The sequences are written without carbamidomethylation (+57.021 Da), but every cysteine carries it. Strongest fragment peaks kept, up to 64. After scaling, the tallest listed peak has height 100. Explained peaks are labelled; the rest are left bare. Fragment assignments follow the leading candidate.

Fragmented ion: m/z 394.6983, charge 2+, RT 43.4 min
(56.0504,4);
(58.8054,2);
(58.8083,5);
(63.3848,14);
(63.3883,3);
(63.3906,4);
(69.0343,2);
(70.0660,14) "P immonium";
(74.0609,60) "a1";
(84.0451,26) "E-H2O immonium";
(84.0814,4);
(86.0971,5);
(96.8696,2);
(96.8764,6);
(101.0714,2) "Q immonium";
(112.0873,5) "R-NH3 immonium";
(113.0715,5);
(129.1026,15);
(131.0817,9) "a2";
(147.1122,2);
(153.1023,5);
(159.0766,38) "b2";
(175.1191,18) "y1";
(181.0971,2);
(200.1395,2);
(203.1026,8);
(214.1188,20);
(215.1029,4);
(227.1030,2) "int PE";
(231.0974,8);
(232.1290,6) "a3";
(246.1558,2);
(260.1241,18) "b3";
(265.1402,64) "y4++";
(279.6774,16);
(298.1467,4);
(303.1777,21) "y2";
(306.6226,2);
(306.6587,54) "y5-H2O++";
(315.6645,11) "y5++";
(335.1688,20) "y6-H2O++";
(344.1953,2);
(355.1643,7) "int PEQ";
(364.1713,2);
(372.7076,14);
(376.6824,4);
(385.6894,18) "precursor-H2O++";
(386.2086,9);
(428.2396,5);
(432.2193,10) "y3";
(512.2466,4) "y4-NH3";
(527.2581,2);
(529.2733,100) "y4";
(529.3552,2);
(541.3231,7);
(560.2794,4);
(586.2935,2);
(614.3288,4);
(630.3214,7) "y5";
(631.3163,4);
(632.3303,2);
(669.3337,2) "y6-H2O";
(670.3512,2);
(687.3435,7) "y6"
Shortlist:
1. TGTPEQR (confidence 0.99)
Calculated monoisotopic mass: 787.3824 Da
Error: -0.5 ppm
Intensity explained: 72%
Bond coverage: 6 of 6
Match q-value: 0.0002
Precursor neutral mass: 787.382 Da
Residues whose order the peaks leave open: none

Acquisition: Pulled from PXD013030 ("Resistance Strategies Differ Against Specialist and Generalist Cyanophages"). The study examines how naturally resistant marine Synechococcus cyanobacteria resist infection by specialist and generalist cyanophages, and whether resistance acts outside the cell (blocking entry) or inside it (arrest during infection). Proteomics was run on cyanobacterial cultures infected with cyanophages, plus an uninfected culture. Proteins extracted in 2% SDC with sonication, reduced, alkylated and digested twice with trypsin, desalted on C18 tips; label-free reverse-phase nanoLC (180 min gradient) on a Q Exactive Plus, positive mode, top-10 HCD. Recorded for this sample: organism: Synechococcus; treatment: cyanophage infection. The proteins were cleaved with trypsin. The spectra were recorded with HCD fragmentation.